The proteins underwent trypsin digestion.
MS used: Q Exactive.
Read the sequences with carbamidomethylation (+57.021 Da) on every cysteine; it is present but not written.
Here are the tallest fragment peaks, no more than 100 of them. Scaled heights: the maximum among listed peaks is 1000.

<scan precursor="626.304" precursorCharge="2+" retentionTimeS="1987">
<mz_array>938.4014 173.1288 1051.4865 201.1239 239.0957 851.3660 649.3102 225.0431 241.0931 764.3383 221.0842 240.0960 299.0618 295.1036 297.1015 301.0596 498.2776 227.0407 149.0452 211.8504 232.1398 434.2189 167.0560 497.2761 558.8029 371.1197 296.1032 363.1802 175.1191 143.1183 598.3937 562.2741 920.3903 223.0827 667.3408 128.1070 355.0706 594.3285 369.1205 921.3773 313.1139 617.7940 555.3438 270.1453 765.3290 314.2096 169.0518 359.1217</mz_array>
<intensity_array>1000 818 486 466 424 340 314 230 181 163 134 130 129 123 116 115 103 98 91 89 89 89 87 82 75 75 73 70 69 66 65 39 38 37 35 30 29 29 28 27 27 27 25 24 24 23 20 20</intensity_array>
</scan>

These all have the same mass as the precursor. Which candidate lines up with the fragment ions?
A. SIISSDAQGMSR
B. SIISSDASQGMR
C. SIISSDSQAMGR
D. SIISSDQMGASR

SIISSDSQAMGR, option C.

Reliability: confident, 99%
Matched peaks:
  173.1288 a2
  175.1191 y1
  201.1239 b2
  232.1398 y2
  314.2096 b3
  363.1802 y3
  434.2189 y4
  562.2741 y5
  617.7940 p-NH3 2+
  649.3102 y6
  764.3383 y7
  851.3660 y8
  920.3903 y9-H2O
  921.3773 y9-NH3
  938.4014 y9
  1051.4865 y10